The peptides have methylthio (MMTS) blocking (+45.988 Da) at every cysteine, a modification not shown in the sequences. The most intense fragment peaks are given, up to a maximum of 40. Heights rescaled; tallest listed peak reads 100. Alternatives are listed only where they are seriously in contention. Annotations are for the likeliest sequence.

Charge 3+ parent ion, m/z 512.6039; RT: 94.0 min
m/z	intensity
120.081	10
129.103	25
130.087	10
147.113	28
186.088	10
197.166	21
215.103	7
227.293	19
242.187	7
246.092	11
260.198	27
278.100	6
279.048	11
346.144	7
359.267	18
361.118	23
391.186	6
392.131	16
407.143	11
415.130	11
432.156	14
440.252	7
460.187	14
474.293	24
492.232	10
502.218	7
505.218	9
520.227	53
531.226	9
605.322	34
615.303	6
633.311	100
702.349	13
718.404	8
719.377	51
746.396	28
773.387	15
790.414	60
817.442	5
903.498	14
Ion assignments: 147.11 = y1; 260.20 = y2; 359.27 = y3; 474.29 = y4; 719.38 = y6; 790.41 = y7; 903.50 = y8; 278.10 = b2; 407.14 = b3; 520.23 = b4; 633.31 = b5; 746.40 = b6; 129.10 = y1-H2O; 130.09 = y1-NH3; 242.19 = y2-H2O; 702.35 = y6-NH3; 773.39 = y7-NH3; 502.22 = b4-H2O; 615.30 = b5-H2O; 492.23 = a4; 718.40 = a6; 186.09 = internal-AN; 215.10 = internal-DV; 246.09 = internal-NM; 279.05 = internal-CE; 346.14 = internal-MDV; 361.12 = internal-NMD; 392.13 = internal-CEL; 432.16 = internal-ANMD; 460.19 = internal-NMDV; 505.22 = internal-CELL
Shortlist:
1. KCELLLANMDVLK, near certain, 99%
Modifications: only the fixed ones | Molecular formula: C66H118N16O19S3 | Intensity explained: 84% | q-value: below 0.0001 | Stretches of unproven order: K1-C2, N8-M9

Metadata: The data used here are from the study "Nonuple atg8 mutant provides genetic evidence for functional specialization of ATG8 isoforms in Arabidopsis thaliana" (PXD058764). The sample was obtained from Arabidopsis thaliana. The sample: strain: Col-0; material: seedlings, 7-day-old; extract: streptavidin pull-down of biotinylated proteins, on-bead trypsin digest. The proteins were cleaved with trypsin. Mass spectrometer Orbitrap Exploris 480, fragmentation HCD.